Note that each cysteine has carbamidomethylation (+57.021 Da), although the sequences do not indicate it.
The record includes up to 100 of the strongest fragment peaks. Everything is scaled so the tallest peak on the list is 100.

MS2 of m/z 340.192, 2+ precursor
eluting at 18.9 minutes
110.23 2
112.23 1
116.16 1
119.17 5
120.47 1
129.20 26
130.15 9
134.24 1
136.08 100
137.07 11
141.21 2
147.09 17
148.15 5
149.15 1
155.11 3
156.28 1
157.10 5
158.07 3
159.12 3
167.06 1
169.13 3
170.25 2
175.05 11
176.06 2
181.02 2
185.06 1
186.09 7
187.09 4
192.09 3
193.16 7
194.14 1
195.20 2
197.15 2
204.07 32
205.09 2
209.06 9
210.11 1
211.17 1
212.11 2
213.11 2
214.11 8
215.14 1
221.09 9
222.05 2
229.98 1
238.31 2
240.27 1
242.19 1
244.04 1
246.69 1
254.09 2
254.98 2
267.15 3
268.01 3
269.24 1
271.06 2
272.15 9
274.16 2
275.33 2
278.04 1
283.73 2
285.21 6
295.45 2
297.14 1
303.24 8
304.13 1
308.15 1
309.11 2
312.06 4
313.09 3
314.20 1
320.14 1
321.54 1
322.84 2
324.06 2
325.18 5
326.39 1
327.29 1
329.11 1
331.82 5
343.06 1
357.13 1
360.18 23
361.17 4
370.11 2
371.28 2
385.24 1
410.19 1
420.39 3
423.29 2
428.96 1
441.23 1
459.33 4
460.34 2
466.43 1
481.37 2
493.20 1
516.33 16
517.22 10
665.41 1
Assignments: 147.09 is y1 +K | 204.07 is y2 +G | 303.24 is y3 +V | 360.18 is y4 +G | 459.33 is y5 +V | 516.33 is y6 +G | 221.09 is b2 +YG | 186.09 is y2-H2O | 285.21 is y3-H2O | 193.16 is a2 | 361.17 is y4 M+1
Candidate peptides:
1. YGVGVGK (confidence 0.99)
Elemental formula: C31H50N8O9 | Monoisotopic mass: 678.3701 Da | Bond coverage: 6 of 6 | Residues the ladder does not order: none

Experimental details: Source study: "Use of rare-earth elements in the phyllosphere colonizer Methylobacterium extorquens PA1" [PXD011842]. The sample originates from Methylorubrum extorquens PA1. Sample details: strain: PA1; material: bacterial cells. Digestion: trypsin. Tandem mass spectra were obtained on Orbitrap Fusion by means of HCD fragmentation. Fragment m/z values are accurate only to about 0.5.